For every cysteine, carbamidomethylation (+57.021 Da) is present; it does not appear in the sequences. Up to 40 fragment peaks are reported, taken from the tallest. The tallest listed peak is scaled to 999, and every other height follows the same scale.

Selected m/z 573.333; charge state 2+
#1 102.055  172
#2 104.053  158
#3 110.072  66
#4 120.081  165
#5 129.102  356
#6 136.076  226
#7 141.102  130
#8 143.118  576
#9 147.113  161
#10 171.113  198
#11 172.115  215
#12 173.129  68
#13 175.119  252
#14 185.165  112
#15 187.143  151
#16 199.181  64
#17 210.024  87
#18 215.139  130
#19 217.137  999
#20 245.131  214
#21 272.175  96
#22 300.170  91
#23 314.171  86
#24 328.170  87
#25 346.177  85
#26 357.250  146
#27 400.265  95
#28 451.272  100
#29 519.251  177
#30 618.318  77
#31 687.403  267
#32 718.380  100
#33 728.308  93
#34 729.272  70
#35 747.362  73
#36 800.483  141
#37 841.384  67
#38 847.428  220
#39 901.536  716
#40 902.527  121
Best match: MITIDSKPIK [confident]
Chemical formula: C51H92N12O15S
Monoisotopic mass: 1144.6526 Da
Share of listed intensity explained: 50%
Bonds covered: 5 of 9
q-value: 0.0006
Stretches of unproven order: M1-I2, D5-K7, P8-I9
Explained peaks:
  104.053 immonium M
  129.102 y1-H2O
  147.113 y1
  187.143 internal-IT-CO
  215.139 internal-IT
  217.137 a2
  245.131 b2
  328.170 b3-H2O
  346.177 b3
  357.250 y3
  451.272 y8(2+)
  687.403 y6
  800.483 y7
  901.536 y8

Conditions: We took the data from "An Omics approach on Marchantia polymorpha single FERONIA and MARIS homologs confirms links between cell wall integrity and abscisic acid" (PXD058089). Sample source (organism): Marchantia polymorpha. The sample: run type: fraction series; material: thallus with rhizoids; pooled conditions: Tak-1, Tak-2, Mpfer-1, Mpmri-1; extract: strong cation exchange fractionation; fraction: SCX fraction 7. Protease: trypsin. Fragment spectra were generated by HCD and measured on Q Exactive Plus.